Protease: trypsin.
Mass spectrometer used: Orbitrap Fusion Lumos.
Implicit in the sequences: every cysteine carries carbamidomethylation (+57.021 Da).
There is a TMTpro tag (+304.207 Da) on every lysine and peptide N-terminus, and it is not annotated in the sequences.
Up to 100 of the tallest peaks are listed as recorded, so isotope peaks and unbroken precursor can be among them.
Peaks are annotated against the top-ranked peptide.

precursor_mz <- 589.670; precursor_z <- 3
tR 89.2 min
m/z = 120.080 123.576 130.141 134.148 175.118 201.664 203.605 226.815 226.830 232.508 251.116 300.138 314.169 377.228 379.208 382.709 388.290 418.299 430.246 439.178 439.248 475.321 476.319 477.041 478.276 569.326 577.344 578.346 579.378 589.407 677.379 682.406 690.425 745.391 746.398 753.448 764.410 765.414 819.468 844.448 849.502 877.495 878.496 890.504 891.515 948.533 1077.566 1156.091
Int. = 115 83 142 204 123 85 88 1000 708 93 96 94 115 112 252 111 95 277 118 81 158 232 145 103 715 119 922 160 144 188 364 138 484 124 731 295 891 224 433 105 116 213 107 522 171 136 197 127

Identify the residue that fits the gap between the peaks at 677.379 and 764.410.
They sit 87.031 apart, and that matches serine (S) (residue mass 87.032).

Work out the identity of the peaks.
  175.118 y1
  379.208 y3
  478.276 y4
  577.344 y5
  690.425 y6
  819.468 y7
  890.504 y8
  418.299 b1
  475.321 b2
  677.379 b4
  764.410 b5
  877.495 b6
  948.533 b7
  1077.566 b8
  746.398 b5-H2O
  849.502 a6
  314.169 int(LAE)
  120.080 imm F
  130.141 tag reporter
  134.148 tag reporter
  578.346 y5+i
  765.414 b5+i
  878.496 b6+i
  891.515 y8+i

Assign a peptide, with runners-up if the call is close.
LGSN(+0.98)SLAELVVFGR [98%]

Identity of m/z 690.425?
Peak m/z 690.425 -> y6: the last 6 residues (LVVFGR), charge 1+.

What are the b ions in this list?
b1, b2, b4, b5, b6, b7 and b8.